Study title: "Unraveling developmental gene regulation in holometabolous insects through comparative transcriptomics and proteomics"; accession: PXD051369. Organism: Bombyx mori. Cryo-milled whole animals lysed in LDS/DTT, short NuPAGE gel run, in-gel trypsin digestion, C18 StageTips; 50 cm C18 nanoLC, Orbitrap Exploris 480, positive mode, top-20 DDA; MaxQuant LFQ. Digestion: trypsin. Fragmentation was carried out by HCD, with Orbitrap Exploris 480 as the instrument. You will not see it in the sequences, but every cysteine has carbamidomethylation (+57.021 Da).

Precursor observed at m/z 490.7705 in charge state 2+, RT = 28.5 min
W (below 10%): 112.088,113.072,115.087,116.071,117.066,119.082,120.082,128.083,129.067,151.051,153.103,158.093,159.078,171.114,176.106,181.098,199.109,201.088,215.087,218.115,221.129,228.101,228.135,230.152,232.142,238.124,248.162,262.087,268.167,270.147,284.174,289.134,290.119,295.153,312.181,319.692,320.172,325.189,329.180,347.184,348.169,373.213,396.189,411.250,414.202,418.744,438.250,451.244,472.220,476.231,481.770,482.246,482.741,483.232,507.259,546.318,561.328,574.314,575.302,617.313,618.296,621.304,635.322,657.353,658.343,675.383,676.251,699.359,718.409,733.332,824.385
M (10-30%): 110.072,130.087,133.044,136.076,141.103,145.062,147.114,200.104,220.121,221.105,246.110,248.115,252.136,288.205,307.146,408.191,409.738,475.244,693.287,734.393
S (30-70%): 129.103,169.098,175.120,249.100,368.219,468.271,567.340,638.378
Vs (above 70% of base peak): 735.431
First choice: SGTPAVGVHR (confidence 0.99)
Chemical formula: C41H69N15O13 | Calculated mass: 979.5199 Da | Error: +6.6 ppm | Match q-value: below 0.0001 | Observed mass: 979.526 Da | Order taken from the database: S1-G2
Interpreted peaks: 110.072 is Imm-H, 112.088 is Imm-R-NH3, 117.066 is a2, 141.103 is PA-CO internal, 145.062 is b2, 158.093 is y1-NH3, 159.078 is GT internal, 169.098 is PA internal, 171.114 is AV internal, 175.120 is y1, 181.098 is TP-H2O internal, 199.109 is TP internal, 218.115 is a3, 228.101 is b3-H2O, 228.135 is AVG internal, 246.110 is b3, 252.136 is TPA-H2O internal, 268.167 is PAV internal, 270.147 is TPA internal, 284.174 is y5²⁺, 295.153 is y2-NH3, 312.181 is y2, 319.692 is y6²⁺, 325.189 is PAVG internal, 368.219 is y7²⁺, 396.189 is b5-H2O, 409.738 is y8-H2O²⁺, 411.250 is y3, 414.202 is b5, 418.744 is y8²⁺, 438.250 is y9-H2O²⁺, 451.244 is y4-NH3, 468.271 is y4, 481.770 is precursor-H2O²⁺, 567.340 is y5, 638.378 is y6, 718.409 is y7-NH3, 735.431 is y7